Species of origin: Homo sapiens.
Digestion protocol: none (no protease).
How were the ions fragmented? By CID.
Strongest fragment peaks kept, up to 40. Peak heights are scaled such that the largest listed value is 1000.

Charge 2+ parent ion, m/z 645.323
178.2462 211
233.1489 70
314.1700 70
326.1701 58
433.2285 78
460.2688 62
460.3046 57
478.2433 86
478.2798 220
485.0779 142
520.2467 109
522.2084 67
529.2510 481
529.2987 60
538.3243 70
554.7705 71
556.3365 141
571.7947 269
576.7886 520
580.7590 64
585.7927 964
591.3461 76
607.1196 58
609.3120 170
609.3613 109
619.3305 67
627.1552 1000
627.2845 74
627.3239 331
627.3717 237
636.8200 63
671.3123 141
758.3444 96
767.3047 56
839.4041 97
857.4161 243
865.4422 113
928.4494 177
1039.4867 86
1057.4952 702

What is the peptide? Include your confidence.
YHEQLSVAEIT
Certainty: 99%
Other possibilities: none

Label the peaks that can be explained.
233.1489 (y2); 433.2285 (y4); 619.3305 (y6); 671.3123 (b5); 758.3444 (b6); 857.4161 (b7); 928.4494 (b8); 1057.4952 (b9); 529.2510 (b9^2+); 585.7927 (b10^2+); 839.4041 (b7-18); 1039.4867 (b9-18); 520.2467 (b9-18^2+); 576.7886 (b10-18^2+); 314.1700 (internal-AEI)

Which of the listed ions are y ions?
y2, y4 and y6.

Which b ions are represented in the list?
b5, b6, b7, b8, b9 and b10.

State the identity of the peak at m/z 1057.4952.
m/z 1057.4952 is identified as b9, representing the first 9 residues (YHEQLSVAE), charge 1+.